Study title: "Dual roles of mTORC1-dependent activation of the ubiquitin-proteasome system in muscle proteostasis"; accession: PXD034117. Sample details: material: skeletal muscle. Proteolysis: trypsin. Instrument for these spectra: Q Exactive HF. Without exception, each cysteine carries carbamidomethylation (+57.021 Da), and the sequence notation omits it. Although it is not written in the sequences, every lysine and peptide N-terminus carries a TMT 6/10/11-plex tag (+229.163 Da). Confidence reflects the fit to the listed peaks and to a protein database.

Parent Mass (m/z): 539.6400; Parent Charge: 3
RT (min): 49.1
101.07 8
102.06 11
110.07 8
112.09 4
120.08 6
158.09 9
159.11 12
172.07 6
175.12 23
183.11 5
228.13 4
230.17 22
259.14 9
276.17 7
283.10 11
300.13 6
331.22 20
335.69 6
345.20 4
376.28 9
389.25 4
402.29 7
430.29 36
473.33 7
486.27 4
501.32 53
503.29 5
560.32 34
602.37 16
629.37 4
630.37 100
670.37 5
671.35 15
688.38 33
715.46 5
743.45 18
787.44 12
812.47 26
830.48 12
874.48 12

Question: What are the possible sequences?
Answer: TVAELSVQGNLTR (90%)

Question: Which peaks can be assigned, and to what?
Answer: 101.07 = Imm-Q, 102.06 = Imm-E, 112.09 = Imm-R-NH3, 158.09 = y1-NH3, 172.07 = int(GN), 175.12 = y1, 228.13 = int(VQ), 230.17 = whole tag, 259.14 = y2-NH3, 276.17 = y2, 300.13 = int(QGN), 331.22 = b1, 335.69 = y6-H2O²⁺, 389.25 = y3, 402.29 = a2, 430.29 = b2, 473.33 = a3, 486.27 = y4-NH3, 501.32 = b3, 503.29 = y4, 560.32 = y5, 602.37 = a4, 630.37 = b4, 670.37 = y6-H2O, 671.35 = y6-NH3, 688.38 = y6, 715.46 = a5, 743.45 = b5, 787.44 = y7, 812.47 = b6-H2O, 830.48 = b6, 874.48 = y8

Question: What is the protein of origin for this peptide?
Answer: Obscurin (Obscn, A2AAJ9), residues 410 to 422.

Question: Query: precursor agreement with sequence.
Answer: The computed m/z is 539.6438; the error is therefore -7.1 ppm.

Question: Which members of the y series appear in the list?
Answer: y1, y2, y3, y4, y5, y6, y7 and y8.